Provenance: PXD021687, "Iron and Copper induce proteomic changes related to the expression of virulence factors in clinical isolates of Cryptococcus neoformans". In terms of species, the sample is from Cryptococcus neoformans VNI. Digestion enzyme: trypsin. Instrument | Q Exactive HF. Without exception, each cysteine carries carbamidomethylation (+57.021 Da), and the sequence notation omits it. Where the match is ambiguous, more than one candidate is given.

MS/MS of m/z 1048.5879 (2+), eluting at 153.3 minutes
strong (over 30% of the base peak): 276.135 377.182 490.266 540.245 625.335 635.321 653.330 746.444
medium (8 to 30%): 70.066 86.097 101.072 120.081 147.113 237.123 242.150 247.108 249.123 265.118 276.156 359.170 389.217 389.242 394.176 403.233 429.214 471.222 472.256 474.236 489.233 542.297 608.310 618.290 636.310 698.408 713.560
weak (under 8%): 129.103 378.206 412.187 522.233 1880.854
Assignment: YTFQLPATTTLLPFIIEK
ID confidence: 0.90
Other contenders: -
Mods: none
Molecular formula: C102H158N20O27
Theoretical neutral mass: 2095.1605 Da
Mass error: +0.3 ppm
Share of listed intensity explained: 79%
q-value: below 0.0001
From protein: Riboflavin synthase (CNAG_03004, J9VHL7)
Order taken from the database: Y1-T2, P6-L12, P13-I15
Interpreted peaks: 653.330 -> b5 | 540.245 -> b4 | 276.135 -> int. FQ | 625.335 -> a5 | 635.321 -> b5-H2O | 746.444 -> y6 | 377.182 -> int. TFQ | 490.266 -> int. TFQL | 394.176 -> b3-H2O | 265.118 -> b2 | 389.242 -> y3 | 276.156 -> y2 | 120.081 -> imm F | 86.097 -> imm L/I | 101.072 -> imm Q | 389.217 -> int. FQL | 147.113 -> y1 | 249.123 -> int. TF | 247.108 -> b2-H2O | 70.066 -> imm P | 237.123 -> a2 | 242.150 -> int. QL | 359.170 -> int. TFQ-H2O | 522.233 -> b4-H2O | 412.187 -> b3 | 129.103 -> y1-H2O